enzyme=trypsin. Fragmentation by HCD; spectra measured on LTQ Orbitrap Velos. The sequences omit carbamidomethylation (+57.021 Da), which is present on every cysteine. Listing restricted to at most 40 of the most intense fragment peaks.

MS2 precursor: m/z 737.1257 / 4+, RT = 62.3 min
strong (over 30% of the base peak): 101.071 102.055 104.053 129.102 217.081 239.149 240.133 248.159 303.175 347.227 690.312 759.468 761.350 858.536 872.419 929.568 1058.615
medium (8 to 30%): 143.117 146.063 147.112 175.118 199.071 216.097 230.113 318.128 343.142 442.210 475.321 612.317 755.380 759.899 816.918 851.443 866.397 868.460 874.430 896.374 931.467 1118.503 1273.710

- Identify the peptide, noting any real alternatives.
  {"QKPMNVGLSETQNGGMSQEAVGNIKVTK": "99%"}

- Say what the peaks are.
  a1 (101.07), imm. E (102.06), imm. M (104.05), y1-H2O (129.10), y1 (147.11), int. SE-H2O (199.07), int. SQ (216.10), int. SE (217.08), int. TQ (230.11), b2-H2O (239.15), b2-NH3 (240.13), y2 (248.16), int. SET (318.13), int. PMN (343.14), y3 (347.23), int. PMNV (442.21), y4 (475.32), int. PMNVGL (612.32), b7 (755.38), y7 (759.47), y15²⁺ (759.90), y16²⁺ (816.92), b8-NH3 (851.44), y8 (858.54), b8 (868.46), y9 (929.57), y18²⁺ (931.47), y10 (1058.62), y12 (1273.71)